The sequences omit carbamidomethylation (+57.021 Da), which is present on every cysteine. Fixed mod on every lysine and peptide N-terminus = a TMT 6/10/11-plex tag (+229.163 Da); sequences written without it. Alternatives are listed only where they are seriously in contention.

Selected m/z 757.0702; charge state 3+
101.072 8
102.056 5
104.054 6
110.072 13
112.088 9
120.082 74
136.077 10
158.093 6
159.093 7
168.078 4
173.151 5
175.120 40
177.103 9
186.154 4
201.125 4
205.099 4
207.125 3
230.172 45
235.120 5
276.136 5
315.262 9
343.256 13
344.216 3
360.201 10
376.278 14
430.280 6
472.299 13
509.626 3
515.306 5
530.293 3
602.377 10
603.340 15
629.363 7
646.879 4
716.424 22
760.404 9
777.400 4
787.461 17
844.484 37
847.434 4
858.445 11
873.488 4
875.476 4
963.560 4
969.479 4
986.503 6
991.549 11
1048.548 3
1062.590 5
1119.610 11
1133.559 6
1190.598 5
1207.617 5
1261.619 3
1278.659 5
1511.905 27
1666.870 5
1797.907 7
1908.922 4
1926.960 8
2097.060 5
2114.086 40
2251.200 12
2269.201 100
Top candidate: LEMLAGFAGFQGSEASLRR (0.99)
Modified residues: only the fixed ones
Mass error: -0.0 ppm
Intensity explained: 70%
Backbone bonds with an ion: 12 of 18
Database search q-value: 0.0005
Source protein: CpaF family protein (cpaF2, Q0K4T6)
Residues: 334-352
Taxon: Cupriavidus necator
Residues whose order the peaks leave open: F10-Q11, G12-E14, A15-R18
Peak labels:
y1+	175.120
y5+	602.377
y8+	875.476
y11+	1207.617
y12+	1278.659
y15++	777.400
y16+	1666.870
y17+	1797.907
y18+	1926.960
b1+	343.256
b2+	472.299
b3+	603.340
b4+	716.424
b5+	787.461
b6+	844.484
b7+	991.549
b8+	1062.590
b9+	1119.610
y1-NH3+	158.093
y8-NH3+	858.445
y9-NH3+	986.503
y11-NH3+	1190.598
a1+	315.262
a7+	963.560
prec+	2269.201
int(GF-CO)	177.103
int(SL)	201.125
int(GF)	205.099
int(FQ)	276.136
imm. Q	101.072
imm. E	102.056
imm. M	104.054
imm. R-NH3	112.088
imm. F	120.082
whole tag	230.172

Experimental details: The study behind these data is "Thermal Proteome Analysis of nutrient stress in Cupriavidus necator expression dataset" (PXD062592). Taxon: Cupriavidus necator H16. The enzyme used for digestion was trypsin. Spectra were acquired on Q Exactive. Peaks come from MaxQuant's processed lists, in which most multiply charged fragments are given as 1+.